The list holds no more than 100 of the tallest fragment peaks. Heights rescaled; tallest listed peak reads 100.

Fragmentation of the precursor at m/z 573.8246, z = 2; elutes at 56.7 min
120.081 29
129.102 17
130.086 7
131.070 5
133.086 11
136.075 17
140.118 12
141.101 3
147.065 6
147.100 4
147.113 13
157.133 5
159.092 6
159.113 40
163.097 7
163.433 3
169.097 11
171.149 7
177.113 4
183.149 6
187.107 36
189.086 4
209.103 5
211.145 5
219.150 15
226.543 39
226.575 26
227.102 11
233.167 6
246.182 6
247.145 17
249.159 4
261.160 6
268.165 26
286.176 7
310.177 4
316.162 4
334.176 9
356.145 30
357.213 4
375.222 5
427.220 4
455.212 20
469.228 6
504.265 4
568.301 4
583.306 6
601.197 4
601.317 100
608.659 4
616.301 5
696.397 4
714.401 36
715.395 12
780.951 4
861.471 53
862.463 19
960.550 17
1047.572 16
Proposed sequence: VSVFLPEEVK (prob. 0.99)
Mods: none | Chemical formula: C54H87N11O16 | Calculated mass: 1145.6332 Da | Explained intensity: 71% | Bond coverage: 9 of 9 | Order not fixed by the main ion series: none
Annotation: {"immonium F": 120.081, "y1-H2O": 129.102, "y1-NH3": 130.086, "y1": 147.113, "a2": 159.113, "b2-H2O": 169.097, "LP-CO internal": 183.149, "b2": 187.107, "LP internal": 211.145, "VF-CO internal": 219.150, "PE internal": 227.102, "FL-CO internal": 233.167, "y2": 246.182, "VF internal": 247.145, "FL internal": 261.160, "b3-H2O": 268.165, "b3": 286.176, "SVF internal": 334.176, "PEE internal": 356.145, "y3-H2O": 357.213, "y3": 375.222, "PEEV internal": 455.212, "LPEE internal": 469.228, "y4": 504.265, "y5-H2O": 583.306, "y5": 601.317, "y6-H2O": 696.397, "y6": 714.401, "y7": 861.471, "y8": 960.550, "y9": 1047.572}

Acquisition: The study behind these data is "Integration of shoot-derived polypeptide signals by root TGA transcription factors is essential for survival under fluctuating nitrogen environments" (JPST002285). Organism: Arabidopsis thaliana. The peptides result from digestion with trypsin. Measured on Orbitrap Exploris 480 (HCD).